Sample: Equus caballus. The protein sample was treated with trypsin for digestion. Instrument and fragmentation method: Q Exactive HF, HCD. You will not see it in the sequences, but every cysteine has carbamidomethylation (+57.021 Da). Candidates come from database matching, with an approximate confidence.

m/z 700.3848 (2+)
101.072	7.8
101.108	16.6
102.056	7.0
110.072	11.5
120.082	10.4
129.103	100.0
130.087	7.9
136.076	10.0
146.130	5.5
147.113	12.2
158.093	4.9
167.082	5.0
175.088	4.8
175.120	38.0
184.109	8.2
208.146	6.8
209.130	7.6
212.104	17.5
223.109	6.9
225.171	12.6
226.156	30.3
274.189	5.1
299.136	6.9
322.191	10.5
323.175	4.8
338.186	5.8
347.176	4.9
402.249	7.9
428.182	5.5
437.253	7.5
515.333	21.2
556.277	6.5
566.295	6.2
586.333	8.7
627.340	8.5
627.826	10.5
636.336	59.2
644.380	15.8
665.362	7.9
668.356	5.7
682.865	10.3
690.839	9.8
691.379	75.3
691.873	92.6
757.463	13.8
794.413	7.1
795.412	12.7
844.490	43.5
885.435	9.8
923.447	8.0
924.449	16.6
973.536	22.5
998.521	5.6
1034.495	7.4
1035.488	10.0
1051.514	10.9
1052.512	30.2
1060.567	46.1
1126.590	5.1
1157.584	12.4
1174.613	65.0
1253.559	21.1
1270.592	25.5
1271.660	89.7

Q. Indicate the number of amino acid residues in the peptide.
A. 12 residues in total.

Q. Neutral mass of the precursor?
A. Mass (neutral) 1398.755 Da, computed as (m/z − 1.00728) × 2.

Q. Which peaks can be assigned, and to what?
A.
- Imm-Q, 101.072
- a1, 101.108
- Imm-E, 102.056
- y1-17, 158.093
- y1, 175.120
- int(PN-28), 184.109
- b2-18, 208.146
- b2-17, 209.130
- int(PN), 212.104
- b2, 226.156
- y2, 274.189
- int(PNS), 299.136
- b3-18, 322.191
- b3-17, 323.175
- y3, 402.249
- int(PNSE), 428.182
- y4, 515.333
- b5, 556.277
- y11-17^2, 627.826
- y11^2, 636.336
- y5, 644.380
- precursor-18^2, 691.379
- precursor-17^2, 691.873
- y6, 757.463
- y7, 844.490
- b8, 885.435
- y8, 973.536
- b9, 998.521
- y9, 1060.567
- b10, 1126.590
- y10-17, 1157.584
- y10, 1174.613
- y11, 1271.660

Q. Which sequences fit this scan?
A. KPNSESLELQVR, high

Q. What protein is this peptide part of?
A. Extended synaptotagmin-1 (ESYT1, A0A9L0S221), residues 831 to 842.

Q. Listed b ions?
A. b2, b5, b8, b9 and b10.